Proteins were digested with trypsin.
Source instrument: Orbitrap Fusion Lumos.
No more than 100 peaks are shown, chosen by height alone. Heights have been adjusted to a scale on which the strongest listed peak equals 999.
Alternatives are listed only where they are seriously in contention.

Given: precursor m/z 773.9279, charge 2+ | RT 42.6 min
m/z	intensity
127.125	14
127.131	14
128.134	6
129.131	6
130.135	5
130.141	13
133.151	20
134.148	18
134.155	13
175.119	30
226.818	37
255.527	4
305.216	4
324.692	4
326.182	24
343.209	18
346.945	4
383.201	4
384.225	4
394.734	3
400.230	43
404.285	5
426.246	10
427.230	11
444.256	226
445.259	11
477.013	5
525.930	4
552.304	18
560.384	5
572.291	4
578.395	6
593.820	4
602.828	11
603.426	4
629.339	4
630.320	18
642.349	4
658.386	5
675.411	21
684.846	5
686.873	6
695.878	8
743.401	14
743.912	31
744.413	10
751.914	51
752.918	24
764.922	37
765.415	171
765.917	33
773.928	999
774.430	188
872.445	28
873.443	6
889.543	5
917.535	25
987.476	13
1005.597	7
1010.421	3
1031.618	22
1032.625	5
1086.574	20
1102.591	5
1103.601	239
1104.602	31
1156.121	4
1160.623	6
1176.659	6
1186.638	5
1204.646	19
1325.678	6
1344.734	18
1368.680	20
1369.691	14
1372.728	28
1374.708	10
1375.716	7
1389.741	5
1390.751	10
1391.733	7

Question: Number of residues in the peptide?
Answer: It has 11 residues.

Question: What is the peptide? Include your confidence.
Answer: (+304.21)-VRDIEADTPAR (confident)

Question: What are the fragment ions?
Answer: 127.125 is tag reporter | 127.131 is tag reporter | 128.134 is tag reporter | 129.131 is tag reporter | 130.135 is tag reporter | 130.141 is tag reporter | 133.151 is tag reporter | 134.148 is tag reporter | 134.155 is tag reporter | 175.119 is y1 | 305.216 is intact tag | 326.182 is y3-NH3 | 343.209 is y3 | 404.285 is b1 | 426.246 is y4-H2O | 427.230 is y4-NH3 | 444.256 is y4 | 445.259 is y4 iso1 | 552.304 is b7^2 | 560.384 is b2 | 572.291 is y10^2 | 593.820 is b8-H2O^2 | 602.828 is b8^2 | 630.320 is y6 | 642.349 is b9-H2O^2 | 658.386 is b3-NH3 | 675.411 is b3 | 686.873 is b10^2 | 764.922 is precursor-H2O^2 | 765.415 is precursor-NH3^2 | 765.917 is precursor-NH3^2 iso1 | 773.928 is precursor^2 | 774.430 is precursor^2 iso1 | 872.445 is y8 | 873.443 is y8 iso1 | 889.543 is a5 | 917.535 is b5 | 987.476 is y9 | 1086.574 is b7-NH3 | 1103.601 is b7 | 1104.602 is b7 iso1 | 1176.659 is a8 | 1186.638 is b8-H2O | 1204.646 is b8 | 1372.728 is b10

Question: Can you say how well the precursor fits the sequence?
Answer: The computed m/z is 773.9291; the error is therefore -1.5 ppm.